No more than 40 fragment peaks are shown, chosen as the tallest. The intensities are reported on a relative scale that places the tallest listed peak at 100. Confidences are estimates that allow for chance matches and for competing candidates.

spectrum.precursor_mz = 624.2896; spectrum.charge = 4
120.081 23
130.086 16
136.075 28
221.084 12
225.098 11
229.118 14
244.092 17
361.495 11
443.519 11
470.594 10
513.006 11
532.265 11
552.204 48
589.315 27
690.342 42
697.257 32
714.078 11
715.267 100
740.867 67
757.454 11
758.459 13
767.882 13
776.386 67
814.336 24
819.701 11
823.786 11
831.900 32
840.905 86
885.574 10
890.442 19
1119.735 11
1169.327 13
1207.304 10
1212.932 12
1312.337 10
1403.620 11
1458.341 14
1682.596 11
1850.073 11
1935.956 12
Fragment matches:
120.081  imm(F)
130.086  y1-NH3
136.075  imm(Y)
225.098  b2
229.118  int VE
552.204  b5
589.315  y10^2+
690.342  y12^2+
697.257  b6-H2O
715.267  b6
740.867  y13^2+
776.386  y14^2+
814.336  b7
831.900  y15-H2O^2+
840.905  y15^2+
890.442  y16^2+
Top hit: HSPDDYVEATSDGIRDAEEFIK
Reliability: fairly high
Alternatives: -
Elemental formula: C107H160N28O41
Calculated monoisotopic mass: 2493.1296 Da
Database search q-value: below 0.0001
Organism: Chlamydomonas reinhardtii
Order not shown by the fragments: H1-S2, P3-D5, S11-D12, G13-K22

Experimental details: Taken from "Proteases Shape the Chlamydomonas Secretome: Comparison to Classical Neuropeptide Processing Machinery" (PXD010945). Species of origin: Chlamydomonas reinhardtii. Conditions of this sample: material: soluble secretome of mating gametes; extract: SDS-PAGE gel slice, tryptic digest. The digesting enzyme was trypsin. MS instrument: Orbitrap Fusion.